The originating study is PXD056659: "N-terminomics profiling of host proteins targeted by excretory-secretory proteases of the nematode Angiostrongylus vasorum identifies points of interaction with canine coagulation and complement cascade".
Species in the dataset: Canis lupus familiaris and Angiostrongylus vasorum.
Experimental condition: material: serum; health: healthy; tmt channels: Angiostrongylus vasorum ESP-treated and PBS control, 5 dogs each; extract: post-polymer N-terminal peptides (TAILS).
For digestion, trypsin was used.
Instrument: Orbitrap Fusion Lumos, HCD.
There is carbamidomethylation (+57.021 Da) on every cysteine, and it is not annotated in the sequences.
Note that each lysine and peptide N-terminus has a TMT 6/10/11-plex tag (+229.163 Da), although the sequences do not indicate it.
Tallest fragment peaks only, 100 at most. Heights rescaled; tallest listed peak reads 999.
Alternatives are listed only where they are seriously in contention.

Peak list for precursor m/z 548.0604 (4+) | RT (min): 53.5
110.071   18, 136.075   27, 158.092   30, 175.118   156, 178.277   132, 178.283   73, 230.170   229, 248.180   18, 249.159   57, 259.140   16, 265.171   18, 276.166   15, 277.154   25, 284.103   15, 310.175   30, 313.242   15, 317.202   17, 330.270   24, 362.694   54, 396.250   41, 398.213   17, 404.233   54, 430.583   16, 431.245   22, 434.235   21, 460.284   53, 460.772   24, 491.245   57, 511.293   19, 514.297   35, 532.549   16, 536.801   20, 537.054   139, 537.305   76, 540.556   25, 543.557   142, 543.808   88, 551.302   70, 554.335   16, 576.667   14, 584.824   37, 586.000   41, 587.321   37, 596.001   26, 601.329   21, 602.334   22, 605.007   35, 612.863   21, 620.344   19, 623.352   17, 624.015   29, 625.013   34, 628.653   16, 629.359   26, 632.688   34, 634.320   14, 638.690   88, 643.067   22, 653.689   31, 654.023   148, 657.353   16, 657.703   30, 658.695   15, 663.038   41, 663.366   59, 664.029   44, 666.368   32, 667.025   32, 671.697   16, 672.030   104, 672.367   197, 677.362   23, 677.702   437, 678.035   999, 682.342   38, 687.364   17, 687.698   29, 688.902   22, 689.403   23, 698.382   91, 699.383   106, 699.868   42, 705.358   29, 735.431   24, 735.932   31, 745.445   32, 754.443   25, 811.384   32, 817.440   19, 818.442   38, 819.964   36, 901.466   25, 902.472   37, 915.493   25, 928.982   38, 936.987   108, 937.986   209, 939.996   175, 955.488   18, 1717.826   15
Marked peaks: y1 = 175.12, y2 = 276.17, y4 = 434.24, y5++ = 396.25, y6++ = 460.77, y7++ = 511.29, y8+++ = 460.28, y9++ = 754.44, y10++ = 819.96, y11+++ = 596.00, y12+++ = 625.01, b1 = 317.20, b2 = 404.23, b3 = 551.30, b4 = 682.34, b5 = 811.38, b6++ = 584.82, b8++ = 699.87, b9+++ = 586.00, b10+++ = 605.01, b11+++ = 638.69, b12+++ = 672.37, y1-NH3 = 158.09, y2-NH3 = 259.14, y9-H2O++ = 745.45, precursor-H2O++++ = 543.56, precursor-NH3++++ = 543.81, cleaved tag = 230.17
Assignment: SSFMEKTEKGTTR, probability 99%
Mods: only the fixed ones; Calculated monoisotopic mass: 2188.2130 Da; Precursor error: -0.2 ppm; Bond coverage: 12 of 12; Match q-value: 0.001